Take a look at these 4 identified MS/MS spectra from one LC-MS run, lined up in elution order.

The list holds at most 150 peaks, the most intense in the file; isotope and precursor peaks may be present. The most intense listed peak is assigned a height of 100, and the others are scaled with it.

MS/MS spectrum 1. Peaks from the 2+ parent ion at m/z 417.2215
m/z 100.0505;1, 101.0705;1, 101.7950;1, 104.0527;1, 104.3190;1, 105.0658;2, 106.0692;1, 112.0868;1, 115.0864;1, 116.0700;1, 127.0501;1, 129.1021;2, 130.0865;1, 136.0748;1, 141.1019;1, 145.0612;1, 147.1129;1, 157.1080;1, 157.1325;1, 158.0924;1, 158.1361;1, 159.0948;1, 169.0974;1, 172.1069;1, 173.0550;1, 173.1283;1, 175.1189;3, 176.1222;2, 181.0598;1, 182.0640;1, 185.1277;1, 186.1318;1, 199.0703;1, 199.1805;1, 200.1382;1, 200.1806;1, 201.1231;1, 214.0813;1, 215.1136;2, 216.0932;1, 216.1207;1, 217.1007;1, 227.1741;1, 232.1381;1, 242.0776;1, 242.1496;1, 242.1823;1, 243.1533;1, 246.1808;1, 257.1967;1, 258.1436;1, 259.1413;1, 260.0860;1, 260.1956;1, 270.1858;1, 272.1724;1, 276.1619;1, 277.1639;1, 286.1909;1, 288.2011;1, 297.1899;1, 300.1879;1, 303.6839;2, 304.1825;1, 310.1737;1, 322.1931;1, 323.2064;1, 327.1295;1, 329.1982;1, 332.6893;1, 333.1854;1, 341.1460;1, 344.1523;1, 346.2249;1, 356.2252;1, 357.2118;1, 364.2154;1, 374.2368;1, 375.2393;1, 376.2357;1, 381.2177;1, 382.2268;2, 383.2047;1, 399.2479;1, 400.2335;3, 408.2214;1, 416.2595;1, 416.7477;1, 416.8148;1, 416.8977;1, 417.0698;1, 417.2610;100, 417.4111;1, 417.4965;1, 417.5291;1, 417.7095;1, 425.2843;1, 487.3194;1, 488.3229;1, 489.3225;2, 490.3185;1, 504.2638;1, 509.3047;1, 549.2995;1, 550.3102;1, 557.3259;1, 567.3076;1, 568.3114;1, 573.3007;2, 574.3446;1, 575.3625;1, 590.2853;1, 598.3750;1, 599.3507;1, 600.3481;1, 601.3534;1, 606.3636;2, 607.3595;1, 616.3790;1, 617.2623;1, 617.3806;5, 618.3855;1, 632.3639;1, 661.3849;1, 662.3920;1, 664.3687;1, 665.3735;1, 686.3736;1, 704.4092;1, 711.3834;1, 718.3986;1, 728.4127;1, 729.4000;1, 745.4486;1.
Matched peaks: 101.07 imm(Q), 129.10 y1-H2O, 130.09 y1-NH3, 145.06 a2, 147.11 y1, 173.06 b2, 242.08 b3-H2O, 246.18 y2, 260.09 b3, 322.19 y6-H2O^2, 356.23 y3-H2O, 357.21 y3-NH3, 374.24 y3, 408.22 precursor-H2O^2, 487.32 y4, 557.33 y5-NH3, 574.34 y5, 661.38 y6, 662.39 y6 M+1, 718.40 y7
Candidate: DGSSIQVK
Certainty: 90%
Share of listed intensity explained: 7%
Species: Akkermansia muciniphila
Measured neutral mass: 832.428 Da

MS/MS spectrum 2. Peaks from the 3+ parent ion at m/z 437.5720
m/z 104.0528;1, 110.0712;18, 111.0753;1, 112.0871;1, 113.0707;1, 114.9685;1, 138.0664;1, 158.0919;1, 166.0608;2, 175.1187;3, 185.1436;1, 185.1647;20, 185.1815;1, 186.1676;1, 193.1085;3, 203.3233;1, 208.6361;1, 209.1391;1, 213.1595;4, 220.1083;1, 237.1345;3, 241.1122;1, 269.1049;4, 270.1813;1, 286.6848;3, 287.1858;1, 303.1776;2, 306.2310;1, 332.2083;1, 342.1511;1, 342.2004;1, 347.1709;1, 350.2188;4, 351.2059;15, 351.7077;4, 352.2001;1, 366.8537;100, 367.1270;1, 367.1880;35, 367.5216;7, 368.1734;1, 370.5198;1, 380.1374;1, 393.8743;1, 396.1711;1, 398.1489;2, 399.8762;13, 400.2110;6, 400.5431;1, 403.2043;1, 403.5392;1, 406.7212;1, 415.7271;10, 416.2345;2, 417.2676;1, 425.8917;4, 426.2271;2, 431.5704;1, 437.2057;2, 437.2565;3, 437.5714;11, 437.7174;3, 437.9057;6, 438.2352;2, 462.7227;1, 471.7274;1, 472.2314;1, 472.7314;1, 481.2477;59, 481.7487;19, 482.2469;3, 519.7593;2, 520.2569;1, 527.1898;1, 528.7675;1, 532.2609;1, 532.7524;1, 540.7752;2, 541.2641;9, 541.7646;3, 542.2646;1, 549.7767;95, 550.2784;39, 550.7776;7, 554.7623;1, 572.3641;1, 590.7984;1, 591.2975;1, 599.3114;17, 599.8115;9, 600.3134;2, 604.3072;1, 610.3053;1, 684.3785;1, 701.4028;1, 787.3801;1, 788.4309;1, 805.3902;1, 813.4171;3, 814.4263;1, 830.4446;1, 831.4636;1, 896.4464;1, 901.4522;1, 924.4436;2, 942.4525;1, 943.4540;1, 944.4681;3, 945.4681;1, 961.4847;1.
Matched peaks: 104.05 imm(M), 110.07 imm(H), 111.08 imm(H) M+1, 112.09 imm(R-NH3), 158.09 y1-NH3, 175.12 y1, 185.16 a2, 186.17 a2 M+1, 208.64 y4^2, 209.14 int(VH-CO), 213.16 b2, 237.13 int(VH), 241.11 int(HM-CO), 269.10 int(HM), 286.68 y5^2, 287.19 y5^2 M+1, 303.18 y3, 332.21 b3-H2O, 342.20 y6-H2O^2, 350.22 b3, 351.21 y6^2, 351.71 y6^2 M+1, 366.85 y9^3, 367.19 y9^3 M+1, 367.52 y9^3 M+2, 368.17 int(VHM), 380.14 int(HME-H2O), 398.15 int(HME), 399.88 y10^3, 400.21 y10^3 M+1, 400.54 y10^3 M+2, 406.72 y7-H2O^2, 415.73 y7^2, 431.57 precursor-H2O^3, 437.57 precursor^3, 437.91 precursor^3 M+1, 481.25 y8^2, 481.75 y8^2 M+1, 482.25 y8^2 M+2, 527.19 int(HMEE), 540.78 y9-H2O^2, 541.26 y9-NH3^2, 541.76 y9-NH3^2 M+1, 542.26 y9-NH3^2 M+2, 549.78 y9^2, 550.28 y9^2 M+1, 550.78 y9^2 M+2, 572.36 y5, 590.80 y10-NH3^2, 591.30 y10-NH3^2 M+1, 599.31 y10^2, 599.81 y10^2 M+1, 600.31 y10^2 M+2, 610.31 b5, 684.38 y6-NH3, 701.40 y6, 813.42 y7-NH3, 814.43 y7-NH3 M+1, 830.44 y7, 944.47 y8-NH3, 945.47 y8-NH3 M+1, 961.48 y8
Candidate: LVHMEERLGAR
Certainty: 99%
Share of listed intensity explained: 91%
Species: Akkermansia muciniphila
Measured neutral mass: 1309.694 Da

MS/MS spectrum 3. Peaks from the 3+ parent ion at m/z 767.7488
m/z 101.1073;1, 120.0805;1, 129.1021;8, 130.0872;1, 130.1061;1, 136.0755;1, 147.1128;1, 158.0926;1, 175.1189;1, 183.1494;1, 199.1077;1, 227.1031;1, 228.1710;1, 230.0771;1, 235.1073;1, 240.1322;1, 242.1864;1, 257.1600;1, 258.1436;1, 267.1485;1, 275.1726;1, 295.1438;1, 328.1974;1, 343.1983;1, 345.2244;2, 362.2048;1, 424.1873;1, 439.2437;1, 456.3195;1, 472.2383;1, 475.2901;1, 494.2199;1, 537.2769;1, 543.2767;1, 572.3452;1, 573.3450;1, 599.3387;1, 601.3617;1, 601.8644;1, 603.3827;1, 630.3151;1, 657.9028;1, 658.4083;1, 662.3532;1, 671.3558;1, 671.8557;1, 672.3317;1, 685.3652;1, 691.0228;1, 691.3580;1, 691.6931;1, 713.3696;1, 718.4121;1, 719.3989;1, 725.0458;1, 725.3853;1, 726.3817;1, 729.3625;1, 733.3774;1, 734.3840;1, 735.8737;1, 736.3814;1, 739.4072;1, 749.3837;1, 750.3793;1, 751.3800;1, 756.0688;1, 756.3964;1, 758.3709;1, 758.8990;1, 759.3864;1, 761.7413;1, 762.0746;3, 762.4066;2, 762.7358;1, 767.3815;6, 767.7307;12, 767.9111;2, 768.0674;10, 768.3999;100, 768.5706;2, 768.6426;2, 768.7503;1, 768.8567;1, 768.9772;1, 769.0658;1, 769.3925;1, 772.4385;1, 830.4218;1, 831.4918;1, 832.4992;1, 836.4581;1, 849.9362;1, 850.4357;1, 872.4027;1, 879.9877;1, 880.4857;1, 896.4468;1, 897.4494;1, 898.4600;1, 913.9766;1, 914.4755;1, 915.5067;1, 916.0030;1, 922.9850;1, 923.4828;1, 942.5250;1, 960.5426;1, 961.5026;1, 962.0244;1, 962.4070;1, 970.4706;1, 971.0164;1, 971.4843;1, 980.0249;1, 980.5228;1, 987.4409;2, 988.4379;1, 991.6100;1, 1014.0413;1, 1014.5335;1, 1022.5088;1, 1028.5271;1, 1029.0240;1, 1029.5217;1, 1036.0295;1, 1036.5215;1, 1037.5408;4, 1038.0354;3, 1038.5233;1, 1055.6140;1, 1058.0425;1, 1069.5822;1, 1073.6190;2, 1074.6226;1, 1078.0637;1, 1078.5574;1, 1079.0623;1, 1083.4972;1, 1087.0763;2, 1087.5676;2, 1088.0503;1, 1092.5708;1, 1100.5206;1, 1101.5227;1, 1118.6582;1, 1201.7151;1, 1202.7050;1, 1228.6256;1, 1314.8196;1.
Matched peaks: 101.11 a1, 129.10 y1-H2O, 130.09 y1-NH3, 130.11 y1-H2O M+1, 147.11 y1, 228.17 b2, 230.08 int(ND), 242.19 int(IK), 257.16 y2-H2O, 258.14 y2-NH3, 275.17 y2, 343.20 b3, 362.20 y3, 472.24 b4, 475.29 y4, 494.22 b9^2, 543.28 b5, 601.36 y10^2, 601.86 y10^2 M+1, 603.38 y5, 630.32 b6, 657.90 y11^2, 658.41 y11^2 M+1, 662.35 b12-H2O^2, 671.36 b12^2, 671.86 b12^2 M+1, 718.41 y6, 725.05 y19^3, 725.39 y19^3 M+1, 735.87 b13^2, 736.38 b13^2 M+1, 758.37 b7, 761.74 precursor-H2O^3, 762.07 precursor-NH3^3, 762.41 precursor-NH3^3 M+1, 762.74 precursor-NH3^3 M+2, 772.44 y13^2, 831.49 y7, 832.50 y7 M+1, 836.46 y14^2, 849.94 b15^2, 850.44 b15^2 M+1, 872.40 b8, 879.99 y15^2, 880.49 y15^2 M+1, 913.98 b16^2, 914.48 b16^2 M+1, 915.51 y16^2, 916.00 y16^2 M+1, 942.53 y8-H2O, 960.54 y8, 961.50 b17-H2O^2, 962.02 b17-NH3^2, 971.02 y17-H2O^2, 980.02 y17^2, 980.52 y17^2 M+1, 987.44 b9, 988.44 b9 M+1, 1014.04 b18^2, 1028.53 y18-H2O^2, 1029.02 y18-NH3^2, 1029.52 y18-NH3^2 M+1, 1037.54 y18^2, 1038.04 y18^2 M+1, 1055.61 y9-H2O, 1073.62 y9, 1074.62 y9 M+1, 1078.06 b19^2, 1078.56 b19^2 M+1, 1079.06 b19^2 M+2, 1083.50 b10-NH3, 1087.08 y19^2, 1100.52 b10, 1101.52 b10 M+1, 1201.72 y10, 1228.63 b11, 1314.82 y11
Candidate: KVDEASQNDIKLELDKLSQK
Certainty: 99%
Share of listed intensity explained: 27%
Species: Akkermansia muciniphila
Measured neutral mass: 2300.225 Da

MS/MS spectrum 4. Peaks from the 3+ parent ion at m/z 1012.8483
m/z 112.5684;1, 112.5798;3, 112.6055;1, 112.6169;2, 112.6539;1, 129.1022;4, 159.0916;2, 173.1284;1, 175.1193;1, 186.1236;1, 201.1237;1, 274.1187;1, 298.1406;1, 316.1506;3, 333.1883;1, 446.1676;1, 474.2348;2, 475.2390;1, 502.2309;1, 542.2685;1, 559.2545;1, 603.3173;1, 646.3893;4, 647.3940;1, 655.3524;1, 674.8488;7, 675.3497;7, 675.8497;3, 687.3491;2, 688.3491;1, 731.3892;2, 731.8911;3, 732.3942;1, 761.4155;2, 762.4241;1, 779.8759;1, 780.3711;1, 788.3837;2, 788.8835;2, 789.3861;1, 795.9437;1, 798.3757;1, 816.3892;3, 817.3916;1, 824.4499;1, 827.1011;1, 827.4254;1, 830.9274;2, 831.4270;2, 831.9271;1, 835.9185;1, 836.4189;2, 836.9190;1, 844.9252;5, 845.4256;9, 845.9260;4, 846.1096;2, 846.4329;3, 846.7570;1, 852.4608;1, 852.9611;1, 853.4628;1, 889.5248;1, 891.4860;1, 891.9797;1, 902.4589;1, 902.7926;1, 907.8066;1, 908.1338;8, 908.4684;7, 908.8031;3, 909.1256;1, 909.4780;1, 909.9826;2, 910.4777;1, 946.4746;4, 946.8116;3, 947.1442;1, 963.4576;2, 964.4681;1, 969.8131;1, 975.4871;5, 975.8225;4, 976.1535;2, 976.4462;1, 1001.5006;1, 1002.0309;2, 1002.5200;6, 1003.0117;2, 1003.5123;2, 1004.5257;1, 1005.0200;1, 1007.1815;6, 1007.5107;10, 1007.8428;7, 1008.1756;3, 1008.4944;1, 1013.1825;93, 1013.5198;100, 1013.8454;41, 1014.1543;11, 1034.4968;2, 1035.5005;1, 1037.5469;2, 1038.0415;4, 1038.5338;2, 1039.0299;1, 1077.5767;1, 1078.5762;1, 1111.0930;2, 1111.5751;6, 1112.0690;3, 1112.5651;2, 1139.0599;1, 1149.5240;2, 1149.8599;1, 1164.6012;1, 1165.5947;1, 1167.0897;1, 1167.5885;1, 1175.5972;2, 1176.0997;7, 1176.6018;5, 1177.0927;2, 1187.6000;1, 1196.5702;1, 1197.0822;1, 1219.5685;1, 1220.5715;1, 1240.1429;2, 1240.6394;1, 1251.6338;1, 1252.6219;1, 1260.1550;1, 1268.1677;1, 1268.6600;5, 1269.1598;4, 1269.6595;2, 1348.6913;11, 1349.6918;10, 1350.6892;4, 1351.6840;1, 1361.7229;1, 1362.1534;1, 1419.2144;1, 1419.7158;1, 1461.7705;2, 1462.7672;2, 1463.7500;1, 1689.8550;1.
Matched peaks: 159.09 imm(W), 173.13 a2, 175.12 y1, 201.12 b2, 298.14 b3-H2O, 316.15 b3, 333.19 y3, 446.17 int(SDWG), 474.23 a4, 475.24 a4 M+1, 502.23 b4, 559.25 b5, 646.39 y6, 647.39 y6 M+1, 674.85 y13^2, 675.35 y13^2 M+1, 675.85 y13^2 M+2, 687.35 b6, 688.35 b6 M+1, 731.39 y14^2, 731.89 y14^2 M+1, 732.39 y14^2 M+2, 761.42 y7, 762.42 y7 M+1, 779.88 b15-NH3^2, 780.37 b15-NH3^2 M+1, 788.38 b15^2, 788.88 b15^2 M+1, 789.39 b15^2 M+2, 798.38 b7-H2O, 816.39 b7, 817.39 b7 M+1, 835.92 b16-H2O^2, 836.42 b16-NH3^2, 836.92 b16-NH3^2 M+1, 844.93 b16^2, 845.43 b16^2 M+1, 845.93 b16^2 M+2, 846.43 b16^2 M+3, 852.46 y17^2, 852.96 y17^2 M+1, 853.46 y17^2 M+2, 963.46 b8, 964.47 b8 M+1, 1002.03 y20^2, 1034.50 b9, 1035.50 b9 M+1, 1037.55 y21^2, 1077.58 y10, 1078.58 y10 M+1, 1164.60 y11, 1165.59 y11 M+1, 1167.09 y23-NH3^2, 1167.59 y23-NH3^2 M+1, 1175.60 y23^2, 1219.57 b11, 1220.57 b11 M+1, 1251.63 y12, 1348.69 y13, 1349.69 y13 M+1, 1350.69 y13 M+2, 1351.68 y13 M+3, 1461.77 y14, 1462.77 y14 M+1
Candidate: ISDWGKEFAGQNGGKLPSSGMKDSLLSAR
Certainty: 99%
Share of listed intensity explained: 25%
Species: Akkermansia muciniphila
Measured neutral mass: 3035.523 Da

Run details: Sample: Akkermansia muciniphila ATCC BAA-835. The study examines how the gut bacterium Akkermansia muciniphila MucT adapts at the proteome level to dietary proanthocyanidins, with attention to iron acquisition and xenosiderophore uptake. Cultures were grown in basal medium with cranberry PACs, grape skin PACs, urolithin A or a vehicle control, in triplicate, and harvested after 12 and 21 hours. Conditions of this sample: strain: MucT (ATCC BAA-835); material: cells; medium: basal medium; treatment: vehicle control; time: 21 h. The peptides come from proteins digested with trypsin. Measured on Orbitrap Exploris 480 (HCD).